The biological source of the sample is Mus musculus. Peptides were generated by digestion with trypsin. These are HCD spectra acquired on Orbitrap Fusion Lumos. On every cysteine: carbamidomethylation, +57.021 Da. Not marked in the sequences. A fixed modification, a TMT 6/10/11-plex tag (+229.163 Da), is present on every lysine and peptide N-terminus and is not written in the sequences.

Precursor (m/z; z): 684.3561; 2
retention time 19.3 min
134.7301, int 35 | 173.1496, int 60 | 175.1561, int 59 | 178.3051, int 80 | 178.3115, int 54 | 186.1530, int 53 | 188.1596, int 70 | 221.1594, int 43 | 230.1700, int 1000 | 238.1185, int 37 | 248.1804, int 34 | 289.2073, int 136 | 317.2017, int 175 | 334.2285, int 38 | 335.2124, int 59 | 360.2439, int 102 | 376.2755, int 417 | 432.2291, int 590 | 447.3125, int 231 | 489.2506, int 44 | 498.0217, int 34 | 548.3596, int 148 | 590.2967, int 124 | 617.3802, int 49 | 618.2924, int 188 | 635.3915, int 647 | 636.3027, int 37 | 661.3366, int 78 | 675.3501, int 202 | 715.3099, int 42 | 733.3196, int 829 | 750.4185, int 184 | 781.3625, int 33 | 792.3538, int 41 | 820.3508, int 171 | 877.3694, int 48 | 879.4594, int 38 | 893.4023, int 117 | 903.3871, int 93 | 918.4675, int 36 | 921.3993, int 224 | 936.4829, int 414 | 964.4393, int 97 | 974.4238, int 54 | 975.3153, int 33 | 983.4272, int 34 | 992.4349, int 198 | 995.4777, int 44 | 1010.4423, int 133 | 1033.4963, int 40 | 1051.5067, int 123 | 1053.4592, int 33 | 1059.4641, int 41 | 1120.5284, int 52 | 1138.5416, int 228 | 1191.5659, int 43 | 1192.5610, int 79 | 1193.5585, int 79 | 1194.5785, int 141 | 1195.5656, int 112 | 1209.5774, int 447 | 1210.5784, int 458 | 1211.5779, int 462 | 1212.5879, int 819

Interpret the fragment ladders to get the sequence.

Given a precursor m/z of 684.3561 and a charge of 2+, the neutral mass equals 1366.698 Da.

y series | from C-terminus | start H2O + H+ (19.018):
y1 376.2755: +357.2577 = K(+229.16)
y2 447.3125: +71.0370 = A
y3 548.3596: +101.0471 = T
y4 635.3915: +87.0319 = S
y5 750.4185: +115.0270 = D
y6 879.4594: +129.0409 = E
y7 936.4829: +57.0235 = G
y8 1051.5067: +115.0238 = D
Remainder from the last y ion to MH+: 316.20 = S with the terminal +229.16

b series read N-terminus first; origin at a proton (1.007):
b1 317.2017: +316.1944 = S with the terminal +229.16
b2 432.2291: +115.0274 = D
b3 489.2506: +57.0215 = G
b4 618.2924: +129.0418 = E
b5 733.3196: +115.0272 = D
b6 820.3508: +87.0312 = S
b7 921.3993: +101.0485 = T
b8 992.4349: +71.0356 = A
Taking water and the last b ion from MH+ leaves 357.26 = K(+229.16)

Answer: the peptide is SDGEDSTAK, with calculated mass 1366.698 Da.

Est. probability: 99%
Assigned peaks: 230.1700 is cleaved tag, 289.2073 is a1, 317.2017 is b1, 376.2755 is y1, 432.2291 is b2, 447.3125 is y2, 489.2506 is b3, 548.3596 is y3, 590.2967 is a4, 617.3802 is y4-H2O, 618.2924 is b4, 635.3915 is y4, 675.3501 is p-H2O^2, 715.3099 is b5-H2O, 733.3196 is b5, 750.4185 is y5, 792.3538 is a6, 820.3508 is b6, 879.4594 is y6, 893.4023 is a7, 903.3871 is b7-H2O, 918.4675 is y7-H2O, 921.3993 is b7, 936.4829 is y7, 964.4393 is a8, 974.4238 is b8-H2O, 992.4349 is b8, 1033.4963 is y8-H2O, 1051.5067 is y8